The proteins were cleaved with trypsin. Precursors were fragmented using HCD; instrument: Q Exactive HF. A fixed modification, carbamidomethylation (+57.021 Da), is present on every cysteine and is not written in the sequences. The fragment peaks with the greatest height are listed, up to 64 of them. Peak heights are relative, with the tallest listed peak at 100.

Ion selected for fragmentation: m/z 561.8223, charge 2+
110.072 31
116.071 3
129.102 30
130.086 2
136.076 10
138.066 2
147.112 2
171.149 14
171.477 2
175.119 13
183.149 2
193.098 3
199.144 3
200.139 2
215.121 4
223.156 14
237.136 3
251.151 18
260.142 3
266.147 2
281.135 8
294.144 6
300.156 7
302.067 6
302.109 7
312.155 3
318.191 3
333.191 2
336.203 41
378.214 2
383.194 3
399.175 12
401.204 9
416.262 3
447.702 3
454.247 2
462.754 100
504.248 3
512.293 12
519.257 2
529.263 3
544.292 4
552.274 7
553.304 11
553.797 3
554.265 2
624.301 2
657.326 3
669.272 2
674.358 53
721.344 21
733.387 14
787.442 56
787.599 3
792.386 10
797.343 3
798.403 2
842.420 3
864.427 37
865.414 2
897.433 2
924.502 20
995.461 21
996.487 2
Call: VVHLNANTVR, 99%
PTMs: none; Formula: C48H83N17O14; Theoretical neutral mass: 1121.6305 Da; Intensity explained: 58%; Cleavages seen: 5 of 9; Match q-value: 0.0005; Neutral mass: 1121.630 Da; Residues whose order the peaks leave open: N5-V9
Fragment assignments: y_1+ +R (175.119), y_6+ (674.358), y_7+ +L (787.442), y_8+ +H (924.502), y_8++ (462.754), y_9++ +V (512.293), b_2+ +VV (199.144), b_3+ +H (336.203), y_6-NH3+ (657.326), b_3-H2O+ (318.191), a_2+ (171.149), p-NH3++ (553.304), internal HL-CO (223.156), internal VH (237.136), internal HL (251.151), imm H (110.072)